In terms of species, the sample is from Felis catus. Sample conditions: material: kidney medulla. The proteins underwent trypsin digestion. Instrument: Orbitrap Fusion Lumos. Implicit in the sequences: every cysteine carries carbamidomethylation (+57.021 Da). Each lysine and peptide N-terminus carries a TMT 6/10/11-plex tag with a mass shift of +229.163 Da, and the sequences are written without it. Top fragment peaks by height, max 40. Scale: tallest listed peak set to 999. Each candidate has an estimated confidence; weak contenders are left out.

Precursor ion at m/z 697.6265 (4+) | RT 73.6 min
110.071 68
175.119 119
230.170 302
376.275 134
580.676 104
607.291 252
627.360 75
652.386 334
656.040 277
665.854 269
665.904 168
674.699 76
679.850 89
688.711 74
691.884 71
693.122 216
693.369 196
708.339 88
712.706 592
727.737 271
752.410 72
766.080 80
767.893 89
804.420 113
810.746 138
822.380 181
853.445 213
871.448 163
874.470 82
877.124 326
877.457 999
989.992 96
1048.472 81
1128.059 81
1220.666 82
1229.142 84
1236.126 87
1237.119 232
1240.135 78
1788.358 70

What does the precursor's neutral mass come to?
That works out to 2786.477 Da: (m/z − 1.00728) × 4.

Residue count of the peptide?
Its length is 15 residues.

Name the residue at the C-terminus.
Residue: lysine (K).

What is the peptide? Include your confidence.
FDDTNPEKEKEDFEK
Match confidence: 99%

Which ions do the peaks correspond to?
376.275 y1 | 652.386 y3 | 627.360 y6(2+) | 691.884 y7(2+) | 580.676 y8(3+) | 656.040 y10(3+) | 727.737 y12(3+) | 766.080 y13(3+) | 804.420 y14(3+) | 607.291 b3 | 708.339 b4 | 822.380 b5 | 1048.472 b7 | 767.893 b9(2+) | 712.706 b12(3+) | 693.122 p-18(4+) | 693.369 p-17(4+) | 230.170 cleaved tag

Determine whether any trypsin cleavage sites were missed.
2 missed, following K8 and K10.

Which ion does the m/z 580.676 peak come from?
m/z 580.676 = y8(3+); the last 8 residues (KEKEDFEK), charge 3+.